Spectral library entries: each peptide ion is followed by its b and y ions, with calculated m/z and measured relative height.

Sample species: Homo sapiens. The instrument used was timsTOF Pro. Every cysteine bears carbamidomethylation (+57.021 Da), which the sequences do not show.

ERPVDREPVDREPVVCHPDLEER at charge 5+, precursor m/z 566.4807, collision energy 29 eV
304.162:60 (y(2)+)
379.688:45 (y(6)++)
433.204:60 (y(3)+)
441.725:73 (b(7)++)
546.288:64 (y(4)+)
597.299:35 (b(5)+)
627.301:100 (y(10)++)
661.315:57 (y(5)+)
675.827:68 (y(11)++)
740.348:67 (y(12)++)
758.368:63 (y(6)+)

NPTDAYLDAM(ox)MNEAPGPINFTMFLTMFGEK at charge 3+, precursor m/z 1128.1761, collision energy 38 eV
313.151:39 (b(3)+)
480.245:66 (y(4)+)
499.215:30 (b(5)+)
611.286:83 (y(5)+)
662.278:26 (b(6)+)
712.333:48 (y(6)+)
775.362:42 (b(7)+)
825.417:18 (y(7)+)
838.415:62 (y(14)++)
890.389:10 (b(8)+)
915.452:100 (y(16)++)
950.970:40 (y(17)++)
1239.502:30 (b(11)+)
1553.625:20 (b(14)+)

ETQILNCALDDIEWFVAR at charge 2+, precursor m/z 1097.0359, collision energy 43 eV
345.224:62 (y(3)+)
359.156:44 (b(3)+)
472.240:51 (b(4)+)
492.293:56 (y(4)+)
585.324:100 (b(5)+)
678.372:62 (y(5)+)
699.367:24 (b(6)+)
807.415:98 (y(6)+)
859.398:33 (b(7)+)
920.499:53 (y(7)+)
930.435:46 (b(8)+)
1035.526:14 (y(8)+)
1263.637:37 (y(10)+)

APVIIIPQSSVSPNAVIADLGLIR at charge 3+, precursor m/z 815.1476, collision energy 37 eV
381.250:100 (b(4)+)
458.309:67 (y(4)+)
494.334:82 (b(5)+)
571.393:78 (y(5)+)
607.418:23 (b(6)+)
686.420:28 (y(6)+)
757.457:70 (y(7)+)
870.541:65 (y(8)+)
919.013:74 (y(18)++)
1006.593:11 (b(10)+)
1105.662:14 (b(11)+)

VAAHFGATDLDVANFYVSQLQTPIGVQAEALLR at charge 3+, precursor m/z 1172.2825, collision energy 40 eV
691.839:100 (b(14)++)
698.401:83 (y(13)++)
846.904:91 (b(16)++)
862.489:81 (y(16)++)
912.023:75 (y(17)++)
939.955:53 (b(18)++)
956.552:23 (y(9)+)
1003.984:92 (b(19)++)
1166.689:39 (y(11)+)
1175.079:92 (b(22)++)
1280.148:61 (b(24)++)

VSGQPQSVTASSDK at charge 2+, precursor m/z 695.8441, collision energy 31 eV
244.129:18 (b(3)+)
349.172:22 (y(3)+)
372.188:94 (b(4)+)
436.204:23 (y(4)+)
469.241:26 (b(5)+)
507.241:11 (y(5)+)
597.299:26 (b(6)+)
608.289:41 (y(6)+)
684.331:14 (b(7)+)
707.357:23 (y(7)+)
783.400:21 (b(8)+)
794.389:10 (y(8)+)
884.447:24 (b(9)+)
922.448:6 (y(9)+)
955.484:9 (b(10)+)
1019.500:100 (y(10)+)
1129.548:13 (b(12)+)
1147.559:16 (y(11)+)
1204.580:9 (y(12)+)
1244.575:18 (b(13)+)
1291.612:11 (y(13)+)

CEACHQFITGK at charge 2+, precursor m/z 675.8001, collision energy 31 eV
290.081:63 (b(2)+)
305.182:81 (y(3)+)
418.266:75 (y(4)+)
521.148:58 (b(4)+)
565.334:92 (y(5)+)
658.207:42 (b(5)+)
693.393:65 (y(6)+)
786.266:99 (b(6)+)
830.452:39 (y(7)+)
933.334:59 (b(7)+)
1046.418:100 (b(8)+)
1061.520:38 (y(9)+)
1147.466:36 (b(9)+)